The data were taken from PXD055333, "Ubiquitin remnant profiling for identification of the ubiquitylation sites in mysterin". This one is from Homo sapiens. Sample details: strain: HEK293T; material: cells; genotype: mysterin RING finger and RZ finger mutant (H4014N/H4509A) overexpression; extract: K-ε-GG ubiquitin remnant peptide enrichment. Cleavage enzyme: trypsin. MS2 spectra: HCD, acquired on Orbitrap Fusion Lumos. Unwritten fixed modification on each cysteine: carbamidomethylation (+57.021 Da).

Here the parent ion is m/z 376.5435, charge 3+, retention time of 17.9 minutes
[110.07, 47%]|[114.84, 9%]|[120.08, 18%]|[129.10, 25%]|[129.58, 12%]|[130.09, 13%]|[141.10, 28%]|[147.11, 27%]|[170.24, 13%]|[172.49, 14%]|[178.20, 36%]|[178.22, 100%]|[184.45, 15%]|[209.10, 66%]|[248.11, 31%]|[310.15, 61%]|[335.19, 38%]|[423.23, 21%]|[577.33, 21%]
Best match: HATLQK(+114.04)STK (confidence 99%)
Elemental formula: C47H82N16O16 | Monoisotopic mass: 1126.6095 Da | Mass error: -0.7 ppm | Bond coverage: 6 of 8 | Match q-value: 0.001 | From protein: Transcription intermediary factor 1-beta (TRIM28, Q13263) | Position in protein: 267-275 | Protein's organism: Homo sapiens | Observed mass: 1126.609 Da
Fragment matches: 147.11 y1, 335.19 y3, 577.33 y4, 209.10 b2, 310.15 b3, 423.23 b4, 129.10 y1-H2O, 130.09 y1-NH3, 110.07 immonium H